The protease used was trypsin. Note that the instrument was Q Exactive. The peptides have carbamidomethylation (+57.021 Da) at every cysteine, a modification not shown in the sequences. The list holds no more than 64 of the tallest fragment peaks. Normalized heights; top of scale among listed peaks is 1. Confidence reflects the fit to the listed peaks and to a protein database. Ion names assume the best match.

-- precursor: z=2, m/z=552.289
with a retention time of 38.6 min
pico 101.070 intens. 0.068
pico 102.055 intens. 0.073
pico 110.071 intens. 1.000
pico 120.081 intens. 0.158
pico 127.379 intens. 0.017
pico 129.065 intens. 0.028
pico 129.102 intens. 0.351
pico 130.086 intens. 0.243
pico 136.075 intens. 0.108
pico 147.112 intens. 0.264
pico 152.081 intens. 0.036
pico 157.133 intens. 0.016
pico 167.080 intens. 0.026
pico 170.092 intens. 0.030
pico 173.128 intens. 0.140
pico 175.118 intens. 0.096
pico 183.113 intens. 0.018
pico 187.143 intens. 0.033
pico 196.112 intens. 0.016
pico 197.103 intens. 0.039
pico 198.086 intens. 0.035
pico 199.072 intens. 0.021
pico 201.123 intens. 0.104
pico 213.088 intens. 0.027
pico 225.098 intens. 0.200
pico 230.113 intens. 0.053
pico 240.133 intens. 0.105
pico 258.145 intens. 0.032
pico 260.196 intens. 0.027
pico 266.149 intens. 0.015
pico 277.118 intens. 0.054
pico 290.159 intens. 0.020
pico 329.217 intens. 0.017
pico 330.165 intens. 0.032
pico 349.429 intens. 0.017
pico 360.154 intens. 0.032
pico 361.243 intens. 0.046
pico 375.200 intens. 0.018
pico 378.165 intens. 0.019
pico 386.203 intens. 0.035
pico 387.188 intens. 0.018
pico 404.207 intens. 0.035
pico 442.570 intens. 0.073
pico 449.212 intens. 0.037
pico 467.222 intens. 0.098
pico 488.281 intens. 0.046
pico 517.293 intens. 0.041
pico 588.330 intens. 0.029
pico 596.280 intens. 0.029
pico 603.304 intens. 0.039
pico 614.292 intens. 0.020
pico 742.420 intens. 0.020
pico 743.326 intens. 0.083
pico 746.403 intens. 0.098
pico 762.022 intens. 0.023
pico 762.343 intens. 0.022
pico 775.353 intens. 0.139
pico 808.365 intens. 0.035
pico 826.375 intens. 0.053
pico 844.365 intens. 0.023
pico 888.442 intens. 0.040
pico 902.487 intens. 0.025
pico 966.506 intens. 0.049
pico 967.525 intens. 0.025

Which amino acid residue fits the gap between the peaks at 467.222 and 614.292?
The match is phenylalanine (F): gap 147.070, residue mass 147.068.

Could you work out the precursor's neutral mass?
1102.563 Da, obtained as 2 × (m/z − 1.00728).

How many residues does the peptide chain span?
It contains 9 residues.

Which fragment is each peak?
y1: 147.11
y2: 260.20
y3: 361.24
y8: 966.51
b2: 225.10
b4: 467.22
b5: 614.29
b6: 743.33
y1-H2O: 129.10
y1-NH3: 130.09
b4-H2O: 449.21
b5-H2O: 596.28
b7-H2O: 826.38
a2: 197.10
SL-CO internal: 173.13
SL-H2O internal: 183.11
SL internal: 201.12
EF internal: 277.12
SLE internal: 330.17
FET-H2O internal: 360.15
FET internal: 378.17
Imm-E: 102.06
Imm-H: 110.07
Imm-F: 120.08

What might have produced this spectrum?
  HSLEFETIK	99%